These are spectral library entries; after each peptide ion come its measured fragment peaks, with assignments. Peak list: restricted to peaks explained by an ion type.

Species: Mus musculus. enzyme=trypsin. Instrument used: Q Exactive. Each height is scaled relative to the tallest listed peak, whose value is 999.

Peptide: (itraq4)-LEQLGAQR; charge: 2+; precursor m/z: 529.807
101.071	47	immonium Q
112.087	34	immonium R-17
129.066	29	internal GA
145.108	285	intact tag
157.108	19	y1-18
158.092	83	y1-17
175.119	411	y1
200.103	37	internal AQ
230.198	121	a1
240.097	22	internal EQ-18
242.150	19	internal QL
257.124	20	internal GAQ
258.108	39	internal EQ
258.193	195	b1
286.151	135	y2-17
303.177	37	y2
353.181	43	internal EQL-18
357.188	44	y3-17
359.241	65	a2
370.209	36	internal QLGA
371.191	83	internal EQL
374.214	45	y3
387.236	168	b2
414.209	62	y4-17
431.235	368	y4
487.300	80	a3
515.295	433	b3
520.802	65	parent-18^2+
521.294	112	parent-17^2+
527.294	53	y5-17
544.320	316	y5
600.385	48	a4
628.379	121	b4
655.352	120	y6-17
668.374	24	b5-17
672.379	457	y6
685.400	220	b5
728.445	23	a6
756.437	118	b6
783.411	99	y7-18
784.400	56	y7-17
801.421	999	y7
884.498	20	b7
Match probability: 0.99